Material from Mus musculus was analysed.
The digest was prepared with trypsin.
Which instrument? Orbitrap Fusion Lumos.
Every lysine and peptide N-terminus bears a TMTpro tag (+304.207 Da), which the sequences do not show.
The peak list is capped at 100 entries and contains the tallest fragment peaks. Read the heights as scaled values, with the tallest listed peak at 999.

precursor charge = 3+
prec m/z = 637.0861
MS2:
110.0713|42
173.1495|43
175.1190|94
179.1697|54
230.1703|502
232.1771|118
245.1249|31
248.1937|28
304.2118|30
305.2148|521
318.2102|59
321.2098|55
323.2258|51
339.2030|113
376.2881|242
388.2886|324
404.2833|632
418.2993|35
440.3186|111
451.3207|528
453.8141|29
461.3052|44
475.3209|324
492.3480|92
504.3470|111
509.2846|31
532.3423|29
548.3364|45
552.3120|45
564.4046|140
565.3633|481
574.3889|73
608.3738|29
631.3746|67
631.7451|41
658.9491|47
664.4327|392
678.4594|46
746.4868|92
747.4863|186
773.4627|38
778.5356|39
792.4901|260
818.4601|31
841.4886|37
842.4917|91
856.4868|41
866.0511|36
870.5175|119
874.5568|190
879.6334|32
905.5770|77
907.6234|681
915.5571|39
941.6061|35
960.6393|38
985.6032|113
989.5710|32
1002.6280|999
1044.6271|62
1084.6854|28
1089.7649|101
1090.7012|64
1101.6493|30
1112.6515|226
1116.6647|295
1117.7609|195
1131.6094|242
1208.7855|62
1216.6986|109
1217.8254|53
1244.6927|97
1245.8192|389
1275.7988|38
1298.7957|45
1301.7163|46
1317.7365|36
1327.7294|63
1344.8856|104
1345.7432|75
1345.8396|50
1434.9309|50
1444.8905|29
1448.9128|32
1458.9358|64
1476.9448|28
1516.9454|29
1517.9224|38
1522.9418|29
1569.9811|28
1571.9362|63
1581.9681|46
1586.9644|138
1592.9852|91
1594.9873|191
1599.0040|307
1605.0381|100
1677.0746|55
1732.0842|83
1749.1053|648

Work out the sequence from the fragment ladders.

A neutral mass of 1908.236 Da follows from the precursor at m/z 637.0861 with charge 3+.

Here is the y series, read from the C-terminus and starting from water plus a proton (19.018):
y1 451.3207: +432.3029 = K(+304.21)
y2 565.3633: +114.0426 = N
y3 664.4327: +99.0694 = V
y4 792.4901: +128.0574 = Q
y5 905.5770: +113.0869 = L/I
y6 1002.6280: +97.0510 = P
y7 1434.9309: +432.3029 = K(+304.21)
From: last y ion; to: whole peptide (MH+); difference: 474.31 = a mass that would fit A + V, or G + L/I, after taking off the terminal +304.21

Take a proton (1.007) as the start and read the b series from the N-terminus:
b1 404.2833: +403.2760 = V with the terminal +304.21
b2 475.3209: +71.0376 = A
b3 907.6234: +432.3025 = K(+304.21)
b5 1117.7609: +210.1375 = a mass that would fit L/I + P
b6 1245.8192: +128.0583 = Q
b7 1344.8856: +99.0664 = V
b8 1458.9358: +114.0502 = N
From: last b ion; to: whole peptide (MH+ - H2O); difference: 432.30 = K(+304.21)

Result: VAKPLQVNK, 1908.234 Da (calculated). The steps do not tell L from I, so the letters chosen there are not shown by the ladders.

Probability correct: 99%
What each peak is:
305.21,whole tag
339.20,int. PLQ
376.29,a1
404.28,b1
451.32,y1
475.32,b2
504.35,int. AK
548.34,y2-NH3
552.31,int. PLQVN
565.36,y2
664.43,y3
792.49,y4
879.63,a3
905.58,y5
907.62,b3
985.60,y6-NH3
1002.63,y6
1089.76,a5
1117.76,b5
1217.83,a6
1245.82,b6
1344.89,b7
1434.93,y7
1458.94,b8